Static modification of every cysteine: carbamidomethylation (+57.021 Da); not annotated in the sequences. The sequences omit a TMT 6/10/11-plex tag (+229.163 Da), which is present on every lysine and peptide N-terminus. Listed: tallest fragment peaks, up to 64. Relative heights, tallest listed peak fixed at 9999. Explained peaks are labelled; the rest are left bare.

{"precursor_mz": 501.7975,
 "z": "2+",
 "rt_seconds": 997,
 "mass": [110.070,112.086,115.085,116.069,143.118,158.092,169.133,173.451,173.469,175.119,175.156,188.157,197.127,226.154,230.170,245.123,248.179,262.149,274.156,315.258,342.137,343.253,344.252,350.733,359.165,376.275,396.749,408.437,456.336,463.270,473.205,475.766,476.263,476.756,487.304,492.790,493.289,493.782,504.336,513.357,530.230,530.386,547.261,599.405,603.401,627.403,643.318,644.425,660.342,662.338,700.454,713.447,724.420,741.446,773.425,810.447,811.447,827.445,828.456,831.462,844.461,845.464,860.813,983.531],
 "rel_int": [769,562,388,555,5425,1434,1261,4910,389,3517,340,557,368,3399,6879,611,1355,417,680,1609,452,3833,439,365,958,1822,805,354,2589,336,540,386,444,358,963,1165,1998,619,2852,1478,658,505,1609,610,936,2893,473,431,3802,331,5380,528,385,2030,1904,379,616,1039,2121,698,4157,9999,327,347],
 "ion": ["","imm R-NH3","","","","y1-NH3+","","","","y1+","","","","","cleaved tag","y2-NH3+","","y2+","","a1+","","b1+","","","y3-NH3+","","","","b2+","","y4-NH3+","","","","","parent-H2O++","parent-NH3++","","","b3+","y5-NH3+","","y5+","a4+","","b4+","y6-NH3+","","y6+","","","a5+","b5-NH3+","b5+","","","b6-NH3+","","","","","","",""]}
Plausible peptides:
- LLGNNSR [almost certain, 99%]
Error: -1.6 ppm
Share of listed intensity explained: 41%
Backbone bonds with an ion: 6 of 6
Observed mass: 1001.580 Da

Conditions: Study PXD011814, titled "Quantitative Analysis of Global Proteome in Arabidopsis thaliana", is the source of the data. The sample under study is from Arabidopsis thaliana. Experimental condition: material: seedling. Protein cleavage by trypsin. The fragmentation method was HCD, and the measurements were made on Q Exactive.